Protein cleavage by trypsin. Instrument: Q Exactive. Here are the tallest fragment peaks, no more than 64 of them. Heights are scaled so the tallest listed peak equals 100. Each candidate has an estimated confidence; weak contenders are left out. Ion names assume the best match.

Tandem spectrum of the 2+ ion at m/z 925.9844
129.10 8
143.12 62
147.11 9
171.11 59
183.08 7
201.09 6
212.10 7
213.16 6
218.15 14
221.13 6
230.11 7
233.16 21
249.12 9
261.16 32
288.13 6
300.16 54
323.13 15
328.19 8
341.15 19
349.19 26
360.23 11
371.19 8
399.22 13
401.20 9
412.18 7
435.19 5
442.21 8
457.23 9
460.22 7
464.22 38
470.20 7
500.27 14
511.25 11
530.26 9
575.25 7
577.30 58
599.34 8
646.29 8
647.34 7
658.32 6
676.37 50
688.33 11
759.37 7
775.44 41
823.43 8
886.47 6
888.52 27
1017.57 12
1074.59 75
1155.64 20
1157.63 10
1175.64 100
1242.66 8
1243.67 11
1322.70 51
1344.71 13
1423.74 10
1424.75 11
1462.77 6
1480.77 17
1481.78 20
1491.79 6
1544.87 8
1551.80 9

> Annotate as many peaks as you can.
147.11 y1 | 218.15 y2 | 349.19 y3 | 464.22 y4 | 577.30 y5 | 676.37 y6 | 775.44 y7 | 888.52 y8 | 1017.57 y9 | 1074.59 y10 | 1175.64 y11 | 1322.70 y12 | 1423.74 y13 | 1480.77 y14 | 1551.80 y15 | 171.11 b2 | 300.16 b3 | 371.19 b4 | 129.10 y1-H2O | 1157.63 y11-H2O | 1462.77 y14-H2O | 511.25 b6-H2O | 658.32 b7-H2O | 759.37 b8-H2O | 143.12 a2 | 183.08 int. EA-H2O | 201.09 int. EA | 212.10 int. AGT-H2O | 213.16 int. IV | 221.13 int. TF-CO | 230.11 int. AGT | 249.12 int. TF | 328.19 int. VLD | 399.22 int. GEIV | 401.20 int. TGEI | 435.19 int. FTGE | 1424.75 y13 M+1 | 1481.78 y14 M+1

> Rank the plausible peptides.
{"AVEAGTFTGEIVVLDMAK": "firm"}

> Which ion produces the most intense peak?
Identity of m/z 1175.64: y11 - the last 11 residues (TGEIVVLDMAK), charge 1+.

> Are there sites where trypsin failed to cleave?
Count: 0.

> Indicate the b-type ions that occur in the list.
b2, b3 and b4.